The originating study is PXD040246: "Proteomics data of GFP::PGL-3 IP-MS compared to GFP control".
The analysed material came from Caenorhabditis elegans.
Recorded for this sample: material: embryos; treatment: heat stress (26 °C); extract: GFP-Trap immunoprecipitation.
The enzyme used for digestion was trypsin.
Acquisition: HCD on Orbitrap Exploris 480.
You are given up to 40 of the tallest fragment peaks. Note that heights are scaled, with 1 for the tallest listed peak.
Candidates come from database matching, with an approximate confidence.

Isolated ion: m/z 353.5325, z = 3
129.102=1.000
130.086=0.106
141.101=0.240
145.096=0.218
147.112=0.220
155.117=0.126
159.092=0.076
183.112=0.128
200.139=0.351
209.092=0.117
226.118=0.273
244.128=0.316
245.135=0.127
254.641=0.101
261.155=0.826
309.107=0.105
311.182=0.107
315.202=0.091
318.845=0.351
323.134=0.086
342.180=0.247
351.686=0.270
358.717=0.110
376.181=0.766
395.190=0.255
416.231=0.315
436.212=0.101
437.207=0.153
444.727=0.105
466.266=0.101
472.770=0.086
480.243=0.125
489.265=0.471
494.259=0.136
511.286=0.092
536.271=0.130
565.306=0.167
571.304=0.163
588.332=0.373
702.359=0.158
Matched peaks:
147.112 → y(1) +K
261.155 → y(2) +N
376.181 → y(3) +D
489.265 → y(4) +I
245.135 → y(4) 2+
588.332 → y(5) +V
358.717 → y(6) 2+ +K
416.231 → y(7) 2+ +D
472.770 → y(8) 2+ +L
129.102 → y(1)-H2O
130.086 → y(1)-NH3
244.128 → y(2)-NH3
571.304 → y(5)-NH3
200.139 → a(2)
Rank 1: NLDKVIDNK - 0.99
Mods: none | Calculated mass: 1057.5768 Da | Share of listed intensity explained: 56% | Bonds covered: 8 of 8 | Stretches of unproven order: none